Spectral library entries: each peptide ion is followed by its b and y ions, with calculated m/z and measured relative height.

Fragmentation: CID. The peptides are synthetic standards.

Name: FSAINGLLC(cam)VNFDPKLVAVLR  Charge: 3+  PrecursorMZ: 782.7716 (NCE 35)
288.203  9.0 <y2>
306.145  3.0 <b3>
419.229  5.0 <b4>
448.308  16.0 <y8(2+)>
458.309  2.0 <y4>
505.821  1.0 <y9(2+)>
533.272  3.0 <b5>
557.377  3.0 <y5>
579.356  2.0 <y10(2+)>
636.377  8.0 <y11(2+)>
670.461  5.0 <y6>
685.911  6.0 <y12(2+)>
703.377  4.0 <b7>
765.927  24.0 <y13(2+)>
798.556  2.0 <y7>
816.461  3.0 <b8>
822.469  60.0 <y14(2+)>
879.011  15.0 <y15(2+)>
895.609  9.0 <y8>
907.521  59.0 <y16(2+)>
964.543  100.0 <y17(2+)>
1021.085  23.0 <y18(2+)>
1056.604  15.0 <y19(2+)>
1075.560  1.0 <b10>
1100.120  4.0 <y20(2+)>
1451.699  3.0 <b13>

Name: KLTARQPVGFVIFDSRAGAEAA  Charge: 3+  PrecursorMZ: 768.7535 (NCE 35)
290.135  2.1 <y3>
366.685  4.2 <y8(2+)>
424.199  2.1 <y9(2+)>
447.780  10.4 <b8(2+)>
476.290  4.2 <b9(2+)>
489.230  6.2 <y6>
497.733  4.2 <y10(2+)>
549.825  12.5 <b10(2+)>
554.275  4.2 <y11(2+)>
570.372  6.2 <b5>
599.359  97.9 <b11(2+)>
603.809  4.2 <y12(2+)>
645.331  10.4 <y7>
655.901  100.0 <b12(2+)>
677.344  6.2 <y13(2+)>
698.431  16.7 <b6>
705.854  18.8 <y14(2+)>
729.435  41.7 <b13(2+)>
732.363  43.7 <y8>
755.388  8.3 <y15(2+)>
786.948  45.8 <b14(2+)>
803.915  6.2 <y16(2+)>
830.464  8.3 <b15(2+)>
847.390  31.3 <y9>
867.944  4.2 <y17(2+)>
894.552  8.3 <b8>
908.515  41.7 <b16(2+)>
944.034  12.5 <b17(2+)>
945.995  6.2 <y18(2+)>
951.573  8.3 <b9>
972.544  27.1 <b18(2+)>
981.513  4.2 <y19(2+)>
994.459  56.3 <y10>
1008.063  35.4 <b19(2+)>
1032.037  37.5 <y20(2+)>
1072.584  56.3 <b20(2+)>
1088.579  45.8 <y21(2+)>
1098.642  6.2 <b10>
1107.543  43.7 <y11>
1108.103  27.1 <b21(2+)>
1197.710  8.3 <b11>
1206.611  8.3 <y12>
1310.794  2.1 <b12>
1410.701  4.2 <y14>

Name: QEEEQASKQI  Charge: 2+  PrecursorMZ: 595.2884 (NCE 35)
258.108  13.3 <b2>
260.160  40.0 <y2>
387.151  6.7 <b3>
388.255  66.7 <y3>
465.712  6.7 <b8(2+)>
475.287  80.0 <y4>
516.194  20.0 <b4>
529.741  100.0 <b9(2+)>
546.325  66.7 <y5>
644.252  13.3 <b5>
674.383  20.0 <y6>
715.289  20.0 <b6>
802.321  20.0 <b7>
803.426  20.0 <y7>
930.416  60.0 <b8>
932.468  20.0 <y8>